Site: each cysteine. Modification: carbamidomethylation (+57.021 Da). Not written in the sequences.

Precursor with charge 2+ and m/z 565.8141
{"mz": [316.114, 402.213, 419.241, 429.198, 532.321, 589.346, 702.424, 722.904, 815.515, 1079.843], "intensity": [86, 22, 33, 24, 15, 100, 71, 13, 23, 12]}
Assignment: DAELIGIPFR (0.99)
PTMs: none | Chemical formula: C52H83N13O15 | Precursor mass error: +0.4 ppm | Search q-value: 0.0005 | From protein: Proline--tRNA ligase (proS, B1XP53) | Position in protein: 549-558 | Observed mass: 1129.614 Da
Interpreted peaks:
mz,ion
419.241,y3+ +PFR
532.321,y4+ +I
589.346,y5+ +G
702.424,y6+ +I
815.515,y7+ +L
316.114,b3+ +DAE
429.198,b4+ +L
402.213,y3-NH3+

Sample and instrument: Species in the dataset: Synechococcus sp. and Picosynechococcus sp. PCC 7002. Sample conditions: strain: PCC 7002; material: cells; medium: A+ medium, 37 °C, continuous light; treatment: biotin-phenol 2.5 mM 30 min then H2O2 10 mM 1 min (APEX2 labelling); extract: streptavidin enrichment of biotinylated proteins, on-bead trypsin digest. Peptides were produced with trypsin as the protease. Measurements were performed with Q Exactive HF-X as the instrument. These are deconvoluted peaks, so an ion of higher charge, the precursor included, can appear at its 1+ m/z.